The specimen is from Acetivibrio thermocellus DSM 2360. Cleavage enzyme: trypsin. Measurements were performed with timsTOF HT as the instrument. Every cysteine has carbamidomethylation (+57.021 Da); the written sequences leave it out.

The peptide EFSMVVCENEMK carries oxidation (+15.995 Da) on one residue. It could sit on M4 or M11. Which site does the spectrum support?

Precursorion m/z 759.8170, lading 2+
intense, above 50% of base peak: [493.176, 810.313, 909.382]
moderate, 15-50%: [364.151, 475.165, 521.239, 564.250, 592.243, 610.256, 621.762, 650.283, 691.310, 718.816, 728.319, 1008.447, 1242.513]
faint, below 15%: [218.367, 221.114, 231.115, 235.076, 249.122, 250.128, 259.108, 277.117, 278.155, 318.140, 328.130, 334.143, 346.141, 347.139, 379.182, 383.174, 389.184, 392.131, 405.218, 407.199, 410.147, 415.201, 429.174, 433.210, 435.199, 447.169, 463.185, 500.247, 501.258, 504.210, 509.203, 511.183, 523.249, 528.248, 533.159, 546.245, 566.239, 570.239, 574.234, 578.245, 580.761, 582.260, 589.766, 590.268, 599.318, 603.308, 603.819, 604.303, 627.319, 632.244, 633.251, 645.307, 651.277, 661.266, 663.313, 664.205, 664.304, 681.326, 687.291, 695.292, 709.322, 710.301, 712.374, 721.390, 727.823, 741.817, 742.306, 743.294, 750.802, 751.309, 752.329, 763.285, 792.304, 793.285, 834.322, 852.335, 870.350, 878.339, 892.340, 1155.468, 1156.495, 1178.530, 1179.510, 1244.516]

The site is M4, that is, EFSM[+15.9949]VVCENEMK. Ion(s) y6 at 810.313, y7 at 909.382 and y8 at 1008.447: match for M4, no match for M11.

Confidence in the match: secure, 99%
Matched peaks: 235.076 -> internal SM[+15.9949], 249.122 -> a2, 259.108 -> b2-H2O, 277.117 -> b2, 278.155 -> y2, 334.143 -> internal SM[+15.9949]V, 346.141 -> b3-H2O, 364.151 -> b3, 389.184 -> y3-H2O, 407.199 -> y3, 433.210 -> internal SM[+15.9949]VV, 493.176 -> b4-H2O, 504.210 -> y4-NH3, 511.183 -> b4, 521.239 -> y4, 546.245 -> y9-CH4SO++, 578.245 -> y9++, 582.260 -> a5, 589.766 -> y10-CH4SO++, 592.243 -> b5-H2O, 610.256 -> b5, 621.762 -> y10++, 633.251 -> y5-NH3, 650.283 -> y5, 681.326 -> a6, 691.310 -> b6-H2O, 695.292 -> y11++, 709.322 -> b6, 727.823 -> p-CH4SO++, 750.802 -> p-H2O++, 751.309 -> p-NH3++, 792.304 -> y6-H2O, 793.285 -> y6-NH3, 810.313 -> y6, 892.340 -> y7-NH3, 909.382 -> y7, 1008.447 -> y8, 1155.468 -> y9, 1242.513 -> y10